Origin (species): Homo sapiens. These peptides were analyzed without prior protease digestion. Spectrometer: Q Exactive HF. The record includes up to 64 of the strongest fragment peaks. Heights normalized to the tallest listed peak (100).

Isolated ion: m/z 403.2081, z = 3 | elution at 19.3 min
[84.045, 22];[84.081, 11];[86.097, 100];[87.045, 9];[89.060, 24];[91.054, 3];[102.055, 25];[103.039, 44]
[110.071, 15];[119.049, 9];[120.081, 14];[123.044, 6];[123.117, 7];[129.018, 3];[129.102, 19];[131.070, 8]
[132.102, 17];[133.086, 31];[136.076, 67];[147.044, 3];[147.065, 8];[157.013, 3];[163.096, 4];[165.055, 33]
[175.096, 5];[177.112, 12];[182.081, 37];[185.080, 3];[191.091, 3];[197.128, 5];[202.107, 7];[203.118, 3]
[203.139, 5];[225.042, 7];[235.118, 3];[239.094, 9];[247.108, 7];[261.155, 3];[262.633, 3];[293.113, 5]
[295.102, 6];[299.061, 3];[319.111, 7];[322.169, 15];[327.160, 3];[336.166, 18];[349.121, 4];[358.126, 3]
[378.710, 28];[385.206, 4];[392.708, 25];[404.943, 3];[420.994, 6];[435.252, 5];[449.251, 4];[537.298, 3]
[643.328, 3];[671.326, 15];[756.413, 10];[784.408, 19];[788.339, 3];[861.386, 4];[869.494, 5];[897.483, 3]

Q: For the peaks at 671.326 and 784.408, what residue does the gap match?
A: Measured gap 113.082 versus residue mass 113.084: a match to leucine or isoleucine (L/I).

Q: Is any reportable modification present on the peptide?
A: Modifications to report: none.

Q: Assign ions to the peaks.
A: y1 +Y 182.081, b4++ 262.633, b5 +F 671.326, b5++ 336.166, b6 +L 784.408, b6++ 392.708, b7 +L 897.483, b7++ 449.251, y2-H2O 293.113, b5-H2O++ 327.160, a5 643.328, a6 756.413, a7 869.494, Imm-E-H2O 84.045, Imm-L/I 86.097, Imm-E 102.055, Imm-H 110.071, Imm-F 120.081, Imm-Y 136.076

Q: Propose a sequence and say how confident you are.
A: HERTFLLEY
Reliability: secure, 98%

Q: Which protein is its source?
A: Sorting nexin-6 (SNX6, Q9UNH7), residues 212 to 220 (other genes whose proteins hold it: 1).